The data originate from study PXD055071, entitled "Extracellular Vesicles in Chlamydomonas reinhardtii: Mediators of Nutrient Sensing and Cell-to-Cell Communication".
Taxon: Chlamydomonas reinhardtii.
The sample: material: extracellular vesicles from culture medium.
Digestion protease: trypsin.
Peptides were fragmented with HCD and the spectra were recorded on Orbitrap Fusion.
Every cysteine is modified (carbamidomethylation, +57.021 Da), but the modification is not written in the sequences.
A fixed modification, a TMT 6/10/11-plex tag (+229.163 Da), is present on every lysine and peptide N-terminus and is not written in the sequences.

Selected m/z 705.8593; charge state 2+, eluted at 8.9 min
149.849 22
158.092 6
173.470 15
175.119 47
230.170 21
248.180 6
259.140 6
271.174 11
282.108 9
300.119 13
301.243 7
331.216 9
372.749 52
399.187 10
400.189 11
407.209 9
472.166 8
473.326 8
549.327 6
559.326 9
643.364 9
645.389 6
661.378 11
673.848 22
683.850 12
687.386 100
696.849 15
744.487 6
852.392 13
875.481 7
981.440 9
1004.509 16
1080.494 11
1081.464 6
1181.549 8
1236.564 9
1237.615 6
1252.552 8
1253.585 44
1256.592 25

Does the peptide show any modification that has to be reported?
The answer is no.

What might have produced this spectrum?
TVESTQEMTR
How sure: 99%
Other candidates: none

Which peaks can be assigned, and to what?
158.092 [y1-NH3]; 175.119 [y1]; 230.170 [cleaved tag]; 259.140 [y2-NH3]; 331.216 [b1]; 407.209 [y3]; 559.326 [b3]; 696.849 [precursor-H2O²⁺]; 852.392 [y7]; 875.481 [b6]; 981.440 [y8]; 1004.509 [b7]; 1080.494 [y9]

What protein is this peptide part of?
Uncharacterized protein (CHLRE_17g744147v5, A0A2K3CS00), residues 654 to 663.

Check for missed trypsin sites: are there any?
No, none.

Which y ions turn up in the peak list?
y1, y3, y7, y8 and y9.

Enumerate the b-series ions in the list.
b1, b3, b6 and b7.